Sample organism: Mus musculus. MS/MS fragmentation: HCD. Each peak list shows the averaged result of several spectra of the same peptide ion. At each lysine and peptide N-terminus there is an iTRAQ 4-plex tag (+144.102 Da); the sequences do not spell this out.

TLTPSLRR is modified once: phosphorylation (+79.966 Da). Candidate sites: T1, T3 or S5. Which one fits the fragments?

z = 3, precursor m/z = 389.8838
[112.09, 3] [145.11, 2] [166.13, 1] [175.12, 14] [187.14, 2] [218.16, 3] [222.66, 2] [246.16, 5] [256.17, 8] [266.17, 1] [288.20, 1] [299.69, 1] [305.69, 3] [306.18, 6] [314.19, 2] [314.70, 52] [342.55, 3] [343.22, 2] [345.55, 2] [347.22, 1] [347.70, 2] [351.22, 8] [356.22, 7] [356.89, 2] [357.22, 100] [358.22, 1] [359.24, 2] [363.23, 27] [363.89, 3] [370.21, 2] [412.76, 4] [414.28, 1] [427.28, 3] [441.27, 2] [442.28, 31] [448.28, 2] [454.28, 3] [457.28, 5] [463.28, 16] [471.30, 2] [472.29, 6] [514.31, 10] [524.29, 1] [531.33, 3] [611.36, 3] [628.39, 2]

The modification is located at T3, i.e. TLT[Phospho]PSLRR. T3 fits b1 at 246.16 and b2 at 359.24; the alternative, T1, fails to. y5^2 at 314.70, y4 at 531.33 and y5 at 628.39 can be matched with the modification on T3, but not with it on S5.

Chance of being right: 0.99
What each peak is:
m/z 175.12: y1
m/z 222.66: y3^2
m/z 531.33: y4
m/z 266.17: y4^2
m/z 628.39: y5
m/z 314.70: y5^2
m/z 246.16: b1
m/z 359.24: b2
m/z 314.19: y2-NH3
m/z 427.28: y3-NH3
m/z 514.31: y4-NH3
m/z 611.36: y5-NH3
m/z 305.69: y5-H2O^2
m/z 306.18: y5-NH3^2
m/z 356.22: y6-H3PO4^2
m/z 412.76: y7-H3PO4^2
m/z 442.28: b3-H3PO4
m/z 448.28: b7-H3PO4^2
m/z 218.16: a1
m/z 357.22: precursor-H3PO4^3
m/z 454.28: internal-PSLR
m/z 112.09: imm(R-NH3)
m/z 145.11: cleaved tag